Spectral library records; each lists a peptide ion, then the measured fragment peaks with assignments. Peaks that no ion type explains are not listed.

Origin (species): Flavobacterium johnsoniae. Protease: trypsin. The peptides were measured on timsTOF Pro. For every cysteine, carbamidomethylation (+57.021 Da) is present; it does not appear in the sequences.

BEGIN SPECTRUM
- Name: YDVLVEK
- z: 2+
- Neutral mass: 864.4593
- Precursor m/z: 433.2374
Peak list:
1. 258.142 : 350 (y2-H2O)
2. 276.156 : 281 (y2)
3. 279.094 : 355 (b2)
4. 328.186 : 94 (internal DVL)
5. 375.227 : 241 (y3)
6. 378.164 : 90 (b3)
7. 488.305 : 219 (y4)
8. 587.375 : 1000 (y5)
9. 590.327 : 146 (b5)
10. 702.406 : 762 (y6)
END SPECTRUM
Estimated confidence: confident

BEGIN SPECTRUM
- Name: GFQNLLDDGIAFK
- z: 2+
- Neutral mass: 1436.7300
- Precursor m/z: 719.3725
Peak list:
1. 333.154 : 257 (b3)
2. 365.220 : 88 (y3)
3. 430.174 : 100 (b4-NH3)
4. 535.327 : 232 (y5)
5. 543.253 : 192 (b5-NH3)
6. 560.284 : 170 (b5)
7. 608.820 : 303 (y11-NH3 2+)
8. 656.338 : 82 (b6-NH3)
9. 710.369 : 178 (precursor-H2O 2+)
10. 765.381 : 1000 (y7)
11. 878.467 : 918 (y8)
12. 991.540 : 212 (y9)
13. 1105.589 : 550 (y10)
END SPECTRUM
Estimated confidence: confident